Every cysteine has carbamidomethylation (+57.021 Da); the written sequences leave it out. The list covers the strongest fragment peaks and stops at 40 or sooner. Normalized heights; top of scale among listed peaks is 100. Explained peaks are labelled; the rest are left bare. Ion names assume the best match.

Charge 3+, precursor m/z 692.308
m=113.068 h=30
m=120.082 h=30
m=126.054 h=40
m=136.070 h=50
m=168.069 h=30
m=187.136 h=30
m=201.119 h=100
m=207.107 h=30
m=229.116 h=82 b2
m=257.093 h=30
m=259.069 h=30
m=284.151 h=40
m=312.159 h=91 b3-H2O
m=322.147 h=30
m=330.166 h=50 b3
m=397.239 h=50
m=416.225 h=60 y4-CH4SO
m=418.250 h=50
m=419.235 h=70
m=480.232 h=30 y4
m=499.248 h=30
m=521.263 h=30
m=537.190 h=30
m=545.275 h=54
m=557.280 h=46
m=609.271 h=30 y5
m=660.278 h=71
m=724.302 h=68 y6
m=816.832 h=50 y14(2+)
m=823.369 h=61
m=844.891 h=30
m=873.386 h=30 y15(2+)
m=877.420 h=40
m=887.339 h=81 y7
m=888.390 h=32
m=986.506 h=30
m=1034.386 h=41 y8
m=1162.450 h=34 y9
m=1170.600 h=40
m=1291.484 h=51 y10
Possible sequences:
1. DLTLNGAVEQM[+15.9949]YDEM[+15.9949]ASR 99%
Molecular formula: C84H135N23O34S2
Theoretical neutral mass: 2073.8983 Da
Precursor neutral mass: 2073.902 Da
Residues the ladder does not order: D1-L2, N5-V8, M15-R18

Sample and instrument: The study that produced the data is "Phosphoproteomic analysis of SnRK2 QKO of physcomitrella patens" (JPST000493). Experimental condition: organism: Physcomitrella patens. The sample was digested using trypsin. Spectra from TripleTOF 5600.